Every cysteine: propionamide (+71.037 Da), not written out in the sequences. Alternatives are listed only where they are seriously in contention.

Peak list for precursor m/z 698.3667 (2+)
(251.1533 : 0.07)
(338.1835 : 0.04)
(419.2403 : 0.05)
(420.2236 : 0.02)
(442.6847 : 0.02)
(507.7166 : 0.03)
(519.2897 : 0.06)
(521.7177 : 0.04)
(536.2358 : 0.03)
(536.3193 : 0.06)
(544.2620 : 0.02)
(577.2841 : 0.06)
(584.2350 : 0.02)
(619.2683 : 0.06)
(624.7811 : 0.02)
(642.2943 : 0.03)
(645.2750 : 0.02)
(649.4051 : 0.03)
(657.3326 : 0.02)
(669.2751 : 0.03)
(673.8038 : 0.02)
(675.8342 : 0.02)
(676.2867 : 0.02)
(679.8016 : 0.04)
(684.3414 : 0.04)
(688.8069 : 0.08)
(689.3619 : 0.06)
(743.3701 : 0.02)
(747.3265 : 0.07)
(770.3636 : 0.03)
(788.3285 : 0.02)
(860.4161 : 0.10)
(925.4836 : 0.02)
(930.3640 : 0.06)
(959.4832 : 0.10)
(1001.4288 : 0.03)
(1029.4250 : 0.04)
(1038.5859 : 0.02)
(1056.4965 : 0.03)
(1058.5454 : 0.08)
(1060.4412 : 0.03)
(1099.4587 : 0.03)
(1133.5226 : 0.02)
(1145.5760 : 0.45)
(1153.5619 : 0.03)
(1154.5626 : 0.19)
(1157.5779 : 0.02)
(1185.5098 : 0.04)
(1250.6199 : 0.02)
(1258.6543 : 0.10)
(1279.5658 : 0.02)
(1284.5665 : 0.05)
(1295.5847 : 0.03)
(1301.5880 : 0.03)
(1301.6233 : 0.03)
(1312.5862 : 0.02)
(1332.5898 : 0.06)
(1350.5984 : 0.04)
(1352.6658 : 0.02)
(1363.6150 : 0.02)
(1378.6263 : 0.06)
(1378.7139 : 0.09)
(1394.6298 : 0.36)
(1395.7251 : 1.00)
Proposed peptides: {"HLSVVLQEEEGR": "firm, 99%"}
Modifications: none | Chemical formula: C59H98N18O21 | Monoisotopic mass: 1394.7154 Da | Error: +2.5 ppm | Explained intensity: 52% | Cleavages seen: 7 of 11 | Species: Homo sapiens
Ions assigned:
  1395.7251 precursor
  1145.5760 y10
  1258.6543 y11
  860.4161 y7
  959.4832 y8
  1058.5454 y9
  251.1533 b2
  747.3265 y6
  619.2683 y5
  689.3619 precursor-H2O++
  536.3193 b5
  419.2403 b4-H2O
  338.1835 b3
  649.4051 b6

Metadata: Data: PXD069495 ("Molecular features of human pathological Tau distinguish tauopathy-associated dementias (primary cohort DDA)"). Taxon: Homo sapiens. Sample details: material: cerebral cortex; clinical group: chronic traumatic encephalopathy; extract: sarkosyl-insoluble fraction. The proteins were cleaved with trypsin. Mass spectrometer used: timsTOF Pro.